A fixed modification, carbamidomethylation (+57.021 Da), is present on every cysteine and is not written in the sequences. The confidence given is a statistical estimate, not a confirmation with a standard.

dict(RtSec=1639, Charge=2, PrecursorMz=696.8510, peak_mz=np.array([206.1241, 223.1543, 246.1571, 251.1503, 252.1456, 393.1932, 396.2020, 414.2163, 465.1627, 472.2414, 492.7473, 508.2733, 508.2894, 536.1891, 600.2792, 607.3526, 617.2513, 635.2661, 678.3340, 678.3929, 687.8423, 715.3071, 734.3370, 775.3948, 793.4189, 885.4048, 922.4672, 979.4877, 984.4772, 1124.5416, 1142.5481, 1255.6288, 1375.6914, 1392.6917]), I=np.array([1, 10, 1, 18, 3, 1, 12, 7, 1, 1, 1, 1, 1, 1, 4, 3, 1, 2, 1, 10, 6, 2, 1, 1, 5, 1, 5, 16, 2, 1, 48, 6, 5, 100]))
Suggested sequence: HLYGEDAVVYAR
Estimated probability: 50%
Runners-up: HIYGEDAVVYAR - 50%
Identified fragments (top candidate):
- a2, 223.1543
- y2, 246.1571
- b2, 251.1503
- b3-H2O, 396.2020
- b3, 414.2163
- YGED internal, 465.1627
- b9++, 492.7473
- y4, 508.2894
- b5, 600.2792
- y5, 607.3526
- y6, 678.3929
- precursor-H2O++, 687.8423
- b6, 715.3071
- y7, 793.4189
- b8, 885.4048
- y8, 922.4672
- y9, 979.4877
- b9, 984.4772
- y10-H2O, 1124.5416
- y10, 1142.5481
- y11, 1255.6288
- precursor, 1392.6917

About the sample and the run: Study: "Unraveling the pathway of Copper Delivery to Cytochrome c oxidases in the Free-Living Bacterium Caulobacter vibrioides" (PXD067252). Sample: Caulobacter vibrioides NA1000. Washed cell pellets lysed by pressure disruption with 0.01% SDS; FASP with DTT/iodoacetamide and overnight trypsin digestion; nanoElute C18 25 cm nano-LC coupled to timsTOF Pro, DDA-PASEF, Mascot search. The sample: strain: NA1000; material: whole cells. Protease: trypsin. Which instrument? timsTOF Pro.